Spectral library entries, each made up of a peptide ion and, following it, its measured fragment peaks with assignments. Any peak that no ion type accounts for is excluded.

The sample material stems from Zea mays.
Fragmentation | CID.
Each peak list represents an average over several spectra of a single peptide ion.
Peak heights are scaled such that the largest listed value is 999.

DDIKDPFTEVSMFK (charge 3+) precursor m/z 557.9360
(120.082 459) imm. F
(129.102 110) y1-H2O
(231.063 141) b2
(294.179 180) y2
(425.223 110) y3
(512.259 534) y4
(552.262 139) p-NH3 3+
(569.276 263) b5-H2O
(587.273 669) b5
(611.330 811) y5
(612.342 207) y5 iso1
(664.834 54) y11 2+
(684.335 999) b6
(721.377 130) y12 2+
(722.366 135) y6-H2O
(740.356 398) y6
(831.399 239) b7
(841.412 499) y7
(932.438 70) b8
(1061.493 72) b9
(1085.562 72) y9
Match probability: 99%

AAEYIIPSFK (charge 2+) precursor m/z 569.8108
(272.119 104) b3
(277.150 28) y2-NH3
(293.107 48) internal-EY
(294.175 46) y2
(314.144 32) internal-PSF-H2O
(332.153 32) internal-PSF
(364.144 36) internal-AEY
(381.207 76) y3
(388.180 58) internal-EYI-H2O
(406.190 40) internal-EYI
(407.186 58) a4
(435.181 110) b4
(460.248 50) y4-H2O
(477.227 42) internal-AEYI
(478.258 999) y4
(520.268 46) a5
(548.262 69) b5
(573.332 40) y5-H2O
(591.340 546) y5
(661.343 23) b6
(704.423 541) y6
(867.484 544) y7
(978.516 62) y8-H2O
(996.526 234) y8
(1067.563 36) y9
Match probability: 99%

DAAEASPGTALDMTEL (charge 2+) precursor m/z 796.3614
(243.128 129) y2-H2O
(261.140 189) y2
(387.146 426) b4
(401.192 121) internal-TALD
(458.181 469) b5
(459.178 148) b5 iso1
(527.199 300) b6-H2O
(545.214 874) b6
(555.267 378) internal-PGTALD
(642.270 157) b7
(699.281 112) b8
(721.339 107) y6
(787.354 309) p-H2O 2+
(800.332 237) b9
(853.359 116) b10-H2O
(871.369 178) b10
(984.445 263) b11
(985.435 166) b11 iso1
(1047.491 999) y10
(1099.473 219) b12
(1134.512 120) y11
(1230.507 132) b13
Match probability: 99%

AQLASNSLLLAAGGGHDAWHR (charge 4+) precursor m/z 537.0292
(298.206 103) internal-LLA
(411.185 56) y6 2+
(496.717 430) y9 2+
(498.247 148) y3
(532.237 591) y10 2+
(559.250 98) y11-NH3 2+
(567.755 999) y11 2+
(569.284 278) y4
(624.299 462) y12 2+
(624.794 634) y12 2+ iso1
(654.310 343) b7-H2O
(672.323 396) b7
(680.842 394) y13 2+
(684.309 302) y5
(767.395 111) b8-H2O
(785.407 266) b8
(821.372 191) y6
(992.433 340) y9
(1063.470 85) y10
Match probability: 99%